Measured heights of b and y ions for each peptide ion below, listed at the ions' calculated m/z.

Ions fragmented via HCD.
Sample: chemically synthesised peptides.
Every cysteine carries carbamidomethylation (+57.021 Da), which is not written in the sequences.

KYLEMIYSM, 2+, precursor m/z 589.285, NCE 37
150.058	999	y1
237.090	837	y2
292.166	60	b2
400.154	35	y3
405.250	121	b3
534.292	121	b4
665.333	310	b5
778.417	271	b6
941.480	49	b7
1028.512	12	b8

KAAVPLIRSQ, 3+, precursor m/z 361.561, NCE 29
147.076	20	y1
200.139	14	b2
234.108	52	y2
234.152	17	b5^2
252.150	16	y4^2
271.176	75	b3
308.692	2	y5^2
357.219	135	y6^2
370.245	882	b4
390.210	237	y3
425.287	6	b8^2
467.298	208	b5
468.803	2	b9^2
503.294	999	y4
580.382	71	b6
616.378	277	y5
693.466	2	b7
713.430	70	y6

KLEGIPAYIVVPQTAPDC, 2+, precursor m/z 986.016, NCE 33
179.048	146	y1
242.186	10	b2
294.075	205	y2
371.229	17	b3
391.128	999	y3
428.250	9	b4
462.165	115	y4
493.289	11	b9^2
541.334	130	b5
542.824	7	b10^2
563.213	21	y5
638.387	7	b6
691.272	4	y6
709.424	18	b7
788.324	154	y7
872.488	38	b8
887.393	15	y8
985.572	47	b9
1084.640	49	b10
1183.708	78	b11

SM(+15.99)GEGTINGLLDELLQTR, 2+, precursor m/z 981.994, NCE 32
175.119	180	y1
235.075	234	b2
276.167	167	y2
292.096	151	b3
404.225	249	y3
421.139	127	b4
517.309	231	y4
579.208	54	b6
579.330	69	y10^2
630.393	148	y5
759.436	394	y6
874.463	423	y7
976.440	50	b10
987.547	530	y8
1100.631	161	y9
1157.652	622	y10
1271.695	999	y11
1384.779	331	y12
1485.827	90	y13
1542.849	212	y14
1728.913	65	y16

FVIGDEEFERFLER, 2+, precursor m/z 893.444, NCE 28
175.119	386	y1
247.144	199	b2
304.162	32	y2
360.228	22	b3
417.246	40	y3
417.250	40	b4
498.767	60	y7^2
532.277	18	b5
563.288	147	y8^2
564.314	65	y4
627.809	999	y9^2
661.319	19	b6
685.323	66	y10^2
685.325	66	b11^2
713.833	62	y11^2
720.415	126	y5
770.376	131	y12^2
806.388	9	b13^2
819.910	35	y13^2
849.458	23	y6
937.430	9	b8
996.526	39	y7
1066.473	28	b9
1125.569	10	y8
1222.574	35	b10
1369.638	18	y10
1369.642	18	b11
1426.660	12	y11
1482.726	25	b12
1539.744	8	y12
1611.769	175	b13